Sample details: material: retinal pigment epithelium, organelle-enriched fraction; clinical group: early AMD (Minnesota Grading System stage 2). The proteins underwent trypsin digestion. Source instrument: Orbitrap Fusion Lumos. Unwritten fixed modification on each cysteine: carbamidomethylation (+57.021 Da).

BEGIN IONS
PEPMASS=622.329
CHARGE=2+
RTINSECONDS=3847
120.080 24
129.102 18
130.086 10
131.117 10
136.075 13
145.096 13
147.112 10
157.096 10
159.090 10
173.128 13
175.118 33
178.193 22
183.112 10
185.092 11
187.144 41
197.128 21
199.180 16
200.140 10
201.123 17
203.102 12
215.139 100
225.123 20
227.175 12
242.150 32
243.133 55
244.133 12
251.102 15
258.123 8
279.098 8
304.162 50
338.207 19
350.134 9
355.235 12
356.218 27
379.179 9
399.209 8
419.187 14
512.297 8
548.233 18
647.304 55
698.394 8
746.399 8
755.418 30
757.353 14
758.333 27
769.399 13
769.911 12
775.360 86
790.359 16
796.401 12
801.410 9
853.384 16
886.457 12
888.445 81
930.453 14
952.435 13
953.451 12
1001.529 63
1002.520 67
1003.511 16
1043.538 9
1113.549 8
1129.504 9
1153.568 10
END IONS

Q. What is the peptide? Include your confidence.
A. EILLQVEDER (prob. 99%)

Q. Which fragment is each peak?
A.
mz,ion
175.12,y1
199.18,int(IL-CO)
215.14,a2
225.12,b2-H2O
227.18,int(IL)
242.15,int(LQ)
243.13,b2
304.16,y2
338.21,b3-H2O
355.24,int(LLQ)
356.22,b3
379.18,y6-H2O^2
419.19,y3
548.23,y4
647.30,y5
757.35,y6-H2O
758.33,y6-NH3
775.36,y6
888.45,y7
1001.53,y8

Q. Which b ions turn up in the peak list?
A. b2 and b3.